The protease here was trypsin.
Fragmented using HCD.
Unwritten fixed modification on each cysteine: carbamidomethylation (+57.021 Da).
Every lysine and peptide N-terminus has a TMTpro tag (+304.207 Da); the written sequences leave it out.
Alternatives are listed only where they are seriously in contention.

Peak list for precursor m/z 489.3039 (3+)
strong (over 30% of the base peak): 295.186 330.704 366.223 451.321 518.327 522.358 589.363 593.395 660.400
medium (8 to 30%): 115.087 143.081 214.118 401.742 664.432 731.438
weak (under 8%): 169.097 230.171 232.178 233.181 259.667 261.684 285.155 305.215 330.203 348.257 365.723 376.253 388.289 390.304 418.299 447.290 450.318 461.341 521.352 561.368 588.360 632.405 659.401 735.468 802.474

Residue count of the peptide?
The peptide is 11 residues long.

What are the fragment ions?
451.321 is y1 +K | 522.358 is y2 +A | 261.684 is y2++ | 593.395 is y3 +A | 664.432 is y4 +A | 735.468 is y5 +A | 376.253 is b1 +A | 447.290 is b2 +A | 518.327 is b3 +A | 589.363 is b4 +A | 660.400 is b5 +A | 731.438 is b6 +A | 802.474 is b7 +A | 348.257 is a1 | 561.368 is a4 | 632.405 is a5 | 115.087 is int(AA-CO) | 143.081 is int(AA) | 214.118 is int(AAA) | 285.155 is int(AAAA) | 305.215 is tag ion

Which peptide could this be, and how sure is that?
AAAAAAAAAAK
Reliability: 99%

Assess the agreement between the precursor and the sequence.
The computed m/z is 489.3043; the error is therefore -0.7 ppm.

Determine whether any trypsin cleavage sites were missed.
Zero.

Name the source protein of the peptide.
Large ribosomal subunit protein eL14 (RPL14, P50914), residues 150 to 160; number of other genes with the same peptide: 3.